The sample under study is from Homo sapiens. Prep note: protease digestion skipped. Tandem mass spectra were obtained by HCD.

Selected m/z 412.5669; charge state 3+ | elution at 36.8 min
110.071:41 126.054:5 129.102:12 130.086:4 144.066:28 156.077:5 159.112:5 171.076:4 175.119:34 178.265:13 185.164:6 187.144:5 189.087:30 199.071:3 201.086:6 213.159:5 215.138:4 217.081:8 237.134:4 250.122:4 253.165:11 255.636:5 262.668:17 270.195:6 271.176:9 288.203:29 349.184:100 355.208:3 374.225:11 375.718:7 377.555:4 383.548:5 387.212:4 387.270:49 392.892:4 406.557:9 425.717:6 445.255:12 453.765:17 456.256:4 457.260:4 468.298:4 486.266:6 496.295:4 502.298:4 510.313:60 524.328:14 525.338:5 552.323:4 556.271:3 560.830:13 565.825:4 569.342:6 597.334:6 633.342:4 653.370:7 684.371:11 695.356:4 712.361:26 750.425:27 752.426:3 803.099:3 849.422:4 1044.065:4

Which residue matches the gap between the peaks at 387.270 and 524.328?
Taking the difference yields 137.058, in agreement with histidine (H), residue mass 137.059.

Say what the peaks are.
y1 +R 175.119, y2 +L 288.203, y3 +V 387.270, y4 +H 524.328, y4++ 262.668, y5 +E 653.370, y6 +P 750.425, y6++ 375.718, y7++ +R 453.765, y8++ +I 510.313, y9++ +T 560.830, y9+++ 374.225, b2 +DT 217.081, b4 +IR 486.266, b6 +PE 712.361, b7 +H 849.422, y2-NH3 271.176, y7-NH3++ 445.255, y9-NH3++ 552.323, b2-H2O 199.071, a2 189.087, a6 684.371, parent-H2O+++ 406.557, int. VL-CO 185.164, int. TI-CO 187.144, int. VL 213.159, int. TI 215.138, int. HV 237.134, immonium H 110.071

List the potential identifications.
DTIRPEHVLR
Chance of being right: 99%